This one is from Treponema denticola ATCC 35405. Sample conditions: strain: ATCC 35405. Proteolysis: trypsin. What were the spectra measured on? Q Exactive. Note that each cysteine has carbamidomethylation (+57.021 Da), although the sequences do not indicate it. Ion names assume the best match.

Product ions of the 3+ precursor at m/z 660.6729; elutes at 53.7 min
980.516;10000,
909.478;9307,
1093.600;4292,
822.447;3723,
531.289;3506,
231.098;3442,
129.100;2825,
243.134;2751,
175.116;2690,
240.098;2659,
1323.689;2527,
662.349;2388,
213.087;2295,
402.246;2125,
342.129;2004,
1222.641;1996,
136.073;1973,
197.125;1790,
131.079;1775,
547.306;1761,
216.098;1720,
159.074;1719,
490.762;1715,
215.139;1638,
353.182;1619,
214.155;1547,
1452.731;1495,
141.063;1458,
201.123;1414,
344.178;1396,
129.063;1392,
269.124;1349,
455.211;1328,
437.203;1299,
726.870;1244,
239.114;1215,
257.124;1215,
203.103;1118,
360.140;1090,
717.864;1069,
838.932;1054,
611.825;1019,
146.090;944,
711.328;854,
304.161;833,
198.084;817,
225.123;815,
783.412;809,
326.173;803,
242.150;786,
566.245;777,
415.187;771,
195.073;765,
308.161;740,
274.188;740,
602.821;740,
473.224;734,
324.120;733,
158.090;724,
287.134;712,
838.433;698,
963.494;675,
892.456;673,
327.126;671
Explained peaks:
| m/z | ion |
|---|---|
| 175.116 | y1+ +R |
| 274.188 | y2+ +V |
| 402.246 | y3+ +Q |
| 531.289 | y4+ +E |
| 822.447 | y6+ +YK |
| 909.478 | y7+ +S |
| 980.516 | y8+ +A |
| 490.762 | y8++ |
| 1093.600 | y9+ +L |
| 547.306 | y9++ |
| 1222.641 | y10+ +E |
| 611.825 | y10++ |
| 1323.689 | y11+ +T |
| 662.349 | y11++ |
| 1452.731 | y12+ +E |
| 726.870 | y12++ |
| 783.412 | y13++ +L |
| 159.074 | b2+ +AS |
| 287.134 | b3+ +Q |
| 158.090 | y1-NH3+ |
| 892.456 | y7-NH3+ |
| 963.494 | y8-NH3+ |
| 602.821 | y10-H2O++ |
| 717.864 | y12-H2O++ |
| 838.433 | y14-H2O++ |
| 838.932 | y14-NH3++ |
| 141.063 | b2-H2O+ |
| 269.124 | b3-H2O+ |
| 131.079 | a2+ |
| 203.103 | int ET-CO |
| 213.087 | int ET-H2O |
| 214.155 | int QL-CO |
| 215.139 | int LE-CO |
| 216.098 | int SQ |
| 225.123 | int LE-H2O |
| 231.098 | int ET |
| 242.150 | int QL |
| 243.134 | int LE |
| 257.124 | int QQ |
| 342.129 | int ETE-H2O |
| 360.140 | int ETE |
| 473.224 | int LETE |
Ranking:
#1 ASQQLETELASYKEQVR (firm)
Formula: C84H138N24O31 | Calculated monoisotopic mass: 1978.9960 Da | Error: +0.4 ppm | Explained intensity: 76% | Cleavages seen: 14 of 16 | Protein match: Uncharacterized protein (TDE_2293, Q73KC5) | Residues whose order the peaks leave open: A1-S2, Y12-K13